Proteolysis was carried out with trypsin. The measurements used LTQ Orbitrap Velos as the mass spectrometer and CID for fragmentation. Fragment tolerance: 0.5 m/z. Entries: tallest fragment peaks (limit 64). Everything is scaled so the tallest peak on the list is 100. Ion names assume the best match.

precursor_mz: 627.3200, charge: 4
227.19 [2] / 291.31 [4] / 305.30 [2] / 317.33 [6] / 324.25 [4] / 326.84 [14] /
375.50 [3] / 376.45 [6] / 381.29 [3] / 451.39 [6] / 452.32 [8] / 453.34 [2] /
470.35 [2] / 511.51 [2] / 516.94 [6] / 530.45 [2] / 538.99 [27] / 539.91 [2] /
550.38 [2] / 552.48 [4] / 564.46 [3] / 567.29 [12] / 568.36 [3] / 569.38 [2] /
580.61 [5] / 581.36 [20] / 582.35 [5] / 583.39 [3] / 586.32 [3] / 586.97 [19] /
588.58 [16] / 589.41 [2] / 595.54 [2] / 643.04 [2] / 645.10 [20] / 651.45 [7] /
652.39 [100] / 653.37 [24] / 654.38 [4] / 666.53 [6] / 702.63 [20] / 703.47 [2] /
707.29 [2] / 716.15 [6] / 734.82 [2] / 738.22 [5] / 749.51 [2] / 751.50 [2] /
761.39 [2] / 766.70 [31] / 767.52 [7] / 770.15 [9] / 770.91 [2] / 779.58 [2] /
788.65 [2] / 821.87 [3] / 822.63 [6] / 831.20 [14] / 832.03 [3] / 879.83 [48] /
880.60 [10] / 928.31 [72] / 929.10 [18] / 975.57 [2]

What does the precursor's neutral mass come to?
From (m/z − 1.00728) × 4 we get 2505.251 Da.

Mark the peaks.
317.33 y3 | 326.84 b3^2 | 452.32 b1 | 453.34 b1+i | 538.99 y9^2 | 581.36 b2 | 582.35 b2+i | 586.97 y16^3 | 588.58 y10^2 | 645.10 y11^2 | 652.39 b3 | 653.37 b3+i | 666.53 b10^2 | 702.63 y12^2 | 716.15 b11^2 | 738.22 y13^2 | 749.51 b4 | 766.70 y14^2 | 831.20 y15^2 | 879.83 y16^2 | 928.31 y17^2 | 975.57 b6

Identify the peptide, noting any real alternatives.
{"[iTRAQ8plex]-M[Oxidation]EAPPEGADLVPLDRYDAAR": 0.99}

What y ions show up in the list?
y3, y9, y10, y11, y12, y13, y14, y15, y16 and y17.

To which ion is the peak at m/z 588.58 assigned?
The ion at m/z 588.58 is y10^2, corresponding to the last 10 residues (VPLDRYDAAR), charge 2+.

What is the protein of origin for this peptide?
Calmodulin-regulated spectrin-associated protein 1 (Camsap1, D3Z8E6, Rattus norvegicus), residues 16 to 35.